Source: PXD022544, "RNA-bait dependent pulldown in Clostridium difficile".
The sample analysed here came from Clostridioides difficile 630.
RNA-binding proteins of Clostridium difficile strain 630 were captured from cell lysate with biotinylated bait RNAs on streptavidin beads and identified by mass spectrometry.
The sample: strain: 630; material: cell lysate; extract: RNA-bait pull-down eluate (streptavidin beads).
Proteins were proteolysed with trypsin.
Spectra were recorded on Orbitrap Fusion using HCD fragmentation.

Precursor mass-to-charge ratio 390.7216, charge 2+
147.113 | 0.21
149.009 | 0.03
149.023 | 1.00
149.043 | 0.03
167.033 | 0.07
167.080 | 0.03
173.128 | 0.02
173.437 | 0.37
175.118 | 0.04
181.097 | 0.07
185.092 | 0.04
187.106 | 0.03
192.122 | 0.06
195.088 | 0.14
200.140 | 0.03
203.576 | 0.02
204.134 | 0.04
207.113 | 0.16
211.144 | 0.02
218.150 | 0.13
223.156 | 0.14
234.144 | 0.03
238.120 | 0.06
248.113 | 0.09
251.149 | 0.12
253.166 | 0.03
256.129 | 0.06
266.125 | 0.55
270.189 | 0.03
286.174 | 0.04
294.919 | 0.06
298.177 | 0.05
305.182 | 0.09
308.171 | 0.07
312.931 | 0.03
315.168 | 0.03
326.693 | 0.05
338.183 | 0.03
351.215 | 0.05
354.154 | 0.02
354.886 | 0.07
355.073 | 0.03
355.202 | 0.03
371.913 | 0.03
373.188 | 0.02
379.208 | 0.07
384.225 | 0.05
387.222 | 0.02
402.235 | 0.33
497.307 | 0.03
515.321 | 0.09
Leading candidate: AGHIPSAK (0.99)
Mass error: -0.4 ppm
Intensity explained: 41%
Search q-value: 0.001
Marked peaks: 147.113 [y1], 218.150 [y2], 305.182 [y3], 402.235 [y4], 515.321 [y5], 326.693 [y6(2+)], 355.202 [y7(2+)], 266.125 [b3], 379.208 [b4], 200.140 [y2-H2O], 384.225 [y4-H2O], 497.307 [y5-H2O], 248.113 [b3-H2O], 351.215 [a4], 238.120 [PSA-H2O internal], 256.129 [PSA internal], 298.177 [IPS internal], 308.171 [GHI internal]